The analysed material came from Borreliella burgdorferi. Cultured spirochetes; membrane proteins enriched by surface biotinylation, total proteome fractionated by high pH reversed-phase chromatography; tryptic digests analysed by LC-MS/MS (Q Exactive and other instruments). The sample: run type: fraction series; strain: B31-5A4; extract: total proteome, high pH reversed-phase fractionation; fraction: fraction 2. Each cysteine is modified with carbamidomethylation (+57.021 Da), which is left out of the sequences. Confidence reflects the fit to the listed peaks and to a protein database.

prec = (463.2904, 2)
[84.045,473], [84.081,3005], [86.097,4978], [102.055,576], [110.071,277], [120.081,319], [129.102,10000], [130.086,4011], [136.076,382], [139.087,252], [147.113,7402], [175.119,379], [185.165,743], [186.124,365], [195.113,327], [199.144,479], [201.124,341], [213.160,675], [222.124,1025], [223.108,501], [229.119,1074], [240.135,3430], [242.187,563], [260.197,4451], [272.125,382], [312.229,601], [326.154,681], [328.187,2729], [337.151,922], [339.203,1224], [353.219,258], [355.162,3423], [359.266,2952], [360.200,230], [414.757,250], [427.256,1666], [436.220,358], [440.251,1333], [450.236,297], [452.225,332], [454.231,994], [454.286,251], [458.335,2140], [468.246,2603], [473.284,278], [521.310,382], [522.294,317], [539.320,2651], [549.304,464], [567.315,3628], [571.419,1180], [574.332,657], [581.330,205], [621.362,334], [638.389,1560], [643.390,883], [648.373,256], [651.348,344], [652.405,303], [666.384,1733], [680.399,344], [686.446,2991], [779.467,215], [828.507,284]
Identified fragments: 84.045 a1, 84.081 imm. K-NH3, 86.097 imm. L/I, 102.055 imm. E, 129.102 y1-H2O, 130.086 y1-NH3, 147.113 y1, 185.165 int LV-CO, 199.144 int VV, 201.124 int DL-CO, 213.160 int LV, 222.124 b2-H2O, 223.108 b2-NH3, 229.119 int DL, 240.135 b2, 242.187 y2-H2O, 260.197 y2, 312.229 int LVV, 328.187 int DLV, 337.151 b3-H2O, 355.162 b3, 359.266 y3, 427.256 int DLVV, 440.251 a4, 450.236 b4-H2O, 454.286 parent-H2O++, 458.335 y4, 468.246 b4, 539.320 a5, 549.304 b5-H2O, 567.315 b5, 571.419 y5, 638.389 a6, 648.373 b6-H2O, 666.384 b6, 686.446 y6, 779.467 b7
Putative peptide: [Glu->pyro-Glu]-EKDLVVIK - confident
PTMs: cyclisation to pyroglutamate on the N-terminus
Elemental formula: C43H76N10O12
Theoretical neutral mass: 924.5644 Da
Precursor mass error: +2.0 ppm
Matched intensity: 87%